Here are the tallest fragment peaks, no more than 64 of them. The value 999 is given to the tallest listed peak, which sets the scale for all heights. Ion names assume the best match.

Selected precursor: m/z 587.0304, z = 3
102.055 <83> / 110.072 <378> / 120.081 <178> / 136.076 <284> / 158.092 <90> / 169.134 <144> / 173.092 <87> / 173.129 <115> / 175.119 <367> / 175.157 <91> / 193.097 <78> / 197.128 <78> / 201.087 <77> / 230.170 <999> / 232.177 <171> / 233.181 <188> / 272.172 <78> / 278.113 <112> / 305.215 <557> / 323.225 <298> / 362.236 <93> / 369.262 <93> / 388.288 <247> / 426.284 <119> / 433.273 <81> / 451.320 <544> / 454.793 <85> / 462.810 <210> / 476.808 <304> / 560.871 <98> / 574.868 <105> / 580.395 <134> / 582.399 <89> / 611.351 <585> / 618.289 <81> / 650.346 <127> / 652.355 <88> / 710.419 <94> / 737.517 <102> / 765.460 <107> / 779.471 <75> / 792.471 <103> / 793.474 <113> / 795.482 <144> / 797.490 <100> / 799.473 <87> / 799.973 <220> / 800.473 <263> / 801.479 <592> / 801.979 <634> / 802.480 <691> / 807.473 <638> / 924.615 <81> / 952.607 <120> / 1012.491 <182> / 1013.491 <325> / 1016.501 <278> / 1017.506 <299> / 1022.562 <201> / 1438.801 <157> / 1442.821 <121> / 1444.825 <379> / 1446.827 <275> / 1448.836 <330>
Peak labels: 305.215 is tag ion | 369.262 is b1^2 | 426.284 is b3^2 | 451.320 is y1 | 476.808 is b4^2 | 574.868 is b6^2 | 611.351 is y2 | 710.419 is y3 | 737.517 is b1 | 807.473 is y4 | 924.615 is a4 | 952.607 is b4 | 1022.562 is y7
Rank 1: [TMTpro]-K[TMTpro]GGTPVC[Carbamidomethyl]K[TMTpro]
Probability: 99%
Alternatives: -
Modifications: a TMTpro tag on the N-terminus, a TMTpro tag on K1, carbamidomethylation on C7 and a TMTpro tag on K8 | Theoretical neutral mass: 1758.0644 Da | Matched intensity: 25% | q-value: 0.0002 | Protein match: Cell division cycle-associated protein 2 (CDCA2, Q69YH5) | Position in protein: 416-423 | Protein's organism: Homo sapiens

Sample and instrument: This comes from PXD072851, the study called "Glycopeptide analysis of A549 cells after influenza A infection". Recorded for this sample: organism: Homo sapiens; influenza A virus; strain: A549; material: cells; fraction: F13. Digest: trypsin. Method used for fragmentation: HCD.